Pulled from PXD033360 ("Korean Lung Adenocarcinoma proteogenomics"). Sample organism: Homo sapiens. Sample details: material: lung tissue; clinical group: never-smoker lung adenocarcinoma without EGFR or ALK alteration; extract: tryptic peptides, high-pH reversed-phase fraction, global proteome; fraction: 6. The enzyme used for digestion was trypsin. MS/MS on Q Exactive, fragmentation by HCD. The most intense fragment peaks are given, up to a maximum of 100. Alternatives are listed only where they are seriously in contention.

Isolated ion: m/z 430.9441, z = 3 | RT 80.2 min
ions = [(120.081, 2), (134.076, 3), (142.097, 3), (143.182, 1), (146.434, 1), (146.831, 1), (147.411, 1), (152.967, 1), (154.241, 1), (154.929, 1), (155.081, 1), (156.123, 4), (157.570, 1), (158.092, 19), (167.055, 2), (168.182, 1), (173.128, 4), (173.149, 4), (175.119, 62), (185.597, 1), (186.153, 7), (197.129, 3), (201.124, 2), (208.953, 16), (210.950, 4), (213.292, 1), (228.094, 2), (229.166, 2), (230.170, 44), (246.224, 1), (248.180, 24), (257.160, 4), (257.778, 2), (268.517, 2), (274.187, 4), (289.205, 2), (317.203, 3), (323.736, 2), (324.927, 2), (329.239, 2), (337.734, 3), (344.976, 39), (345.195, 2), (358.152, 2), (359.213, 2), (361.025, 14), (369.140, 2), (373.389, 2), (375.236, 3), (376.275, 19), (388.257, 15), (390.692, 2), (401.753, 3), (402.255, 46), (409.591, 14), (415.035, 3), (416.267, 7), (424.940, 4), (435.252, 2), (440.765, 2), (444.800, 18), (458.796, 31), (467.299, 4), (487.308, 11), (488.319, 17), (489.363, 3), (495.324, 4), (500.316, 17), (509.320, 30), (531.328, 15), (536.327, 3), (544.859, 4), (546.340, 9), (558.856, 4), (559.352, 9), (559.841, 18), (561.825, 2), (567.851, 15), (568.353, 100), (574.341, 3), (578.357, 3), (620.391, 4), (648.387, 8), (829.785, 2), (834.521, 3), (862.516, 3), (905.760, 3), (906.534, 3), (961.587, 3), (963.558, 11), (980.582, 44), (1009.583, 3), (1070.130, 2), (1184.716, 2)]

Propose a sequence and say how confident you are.
(tmt)-SK(tmt)EITVR [0.99]

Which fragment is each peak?
175.119 → y1
402.255 → b3^2
230.170 → whole tag
458.796 → b4^2
509.320 → b5^2
158.092 → y1-NH3
500.316 → b5-H2O^2
488.319 → y4
558.856 → b6^2
257.160 → y2-NH3
424.940 → precursor-H2O^3
274.187 → y2
337.734 → b2^2
375.236 → y3
317.203 → b1
289.205 → a1

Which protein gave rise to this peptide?
Probable ATP-dependent RNA helicase DDX5 (DDX5, P17844), residues 79 to 85.

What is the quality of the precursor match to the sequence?
The expected m/z is 430.9430, making the error +2.5 ppm.

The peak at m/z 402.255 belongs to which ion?
The ion at m/z 402.255 is b3^2, corresponding to the first 3 residues (SKE), charge 2+.

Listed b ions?
b1, b2, b3, b4, b5 and b6.